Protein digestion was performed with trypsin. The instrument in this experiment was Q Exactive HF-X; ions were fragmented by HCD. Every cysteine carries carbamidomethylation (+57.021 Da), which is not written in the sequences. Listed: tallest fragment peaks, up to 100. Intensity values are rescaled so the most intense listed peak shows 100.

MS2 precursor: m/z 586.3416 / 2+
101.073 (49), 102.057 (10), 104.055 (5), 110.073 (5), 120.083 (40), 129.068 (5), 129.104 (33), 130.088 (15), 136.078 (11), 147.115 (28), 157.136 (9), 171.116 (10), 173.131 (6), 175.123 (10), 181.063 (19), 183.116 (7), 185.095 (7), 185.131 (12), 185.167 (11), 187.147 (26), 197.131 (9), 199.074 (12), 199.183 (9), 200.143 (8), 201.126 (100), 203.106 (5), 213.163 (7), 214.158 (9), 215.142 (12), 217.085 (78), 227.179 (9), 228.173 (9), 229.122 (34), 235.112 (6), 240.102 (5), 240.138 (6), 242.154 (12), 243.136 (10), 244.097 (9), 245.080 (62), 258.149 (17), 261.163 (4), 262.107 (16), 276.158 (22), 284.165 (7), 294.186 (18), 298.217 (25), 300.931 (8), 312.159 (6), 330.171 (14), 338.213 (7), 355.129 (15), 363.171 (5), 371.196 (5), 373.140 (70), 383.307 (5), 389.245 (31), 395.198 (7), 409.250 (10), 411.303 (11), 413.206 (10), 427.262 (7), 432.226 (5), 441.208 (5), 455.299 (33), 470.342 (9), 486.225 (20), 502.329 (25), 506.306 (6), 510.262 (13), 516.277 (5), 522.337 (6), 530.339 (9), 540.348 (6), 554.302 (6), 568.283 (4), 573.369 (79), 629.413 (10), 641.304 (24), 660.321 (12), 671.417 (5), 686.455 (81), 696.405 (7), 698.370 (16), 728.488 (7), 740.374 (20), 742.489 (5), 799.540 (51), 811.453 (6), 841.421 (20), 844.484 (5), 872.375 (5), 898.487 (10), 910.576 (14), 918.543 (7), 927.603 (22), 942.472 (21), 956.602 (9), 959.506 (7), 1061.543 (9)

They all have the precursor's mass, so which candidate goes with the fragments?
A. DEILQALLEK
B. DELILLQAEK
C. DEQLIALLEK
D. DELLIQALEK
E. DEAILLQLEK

Candidate C: DEQLIALLEK. Counting the matched b and y ions gives 7 for A, 4 for B, 11 for C, 5 for D and 5 for E.

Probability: 99%
Peak identities:
101.073	Q immonium
102.057	E immonium
129.104	y1-H2O
130.088	y1-NH3
147.115	y1
157.136	int IA-CO
185.131	int IA
199.183	int LI-CO
214.158	int QL-CO
215.142	int LE-CO
217.085	a2
227.179	int LI
242.154	int QL
243.136	int LE
245.080	b2
258.149	y2-H2O
276.158	y2
298.217	int LIA
355.129	b3-H2O
371.196	int EQL
373.140	b3
389.245	y3
411.303	int LIAL
427.262	int ALLE
455.299	y8-H2O++
486.225	b4
502.329	y4
573.369	y5
686.455	y6
799.540	y7
910.576	y8-NH3
927.603	y8
Probably co-isolated: DLTTVMSEFK/2 at m/z 585.80, with b2 229.122, y2 294.186, b3 330.171, y4 510.262, y5 641.304, y6 740.374, y7 841.421, y8 942.472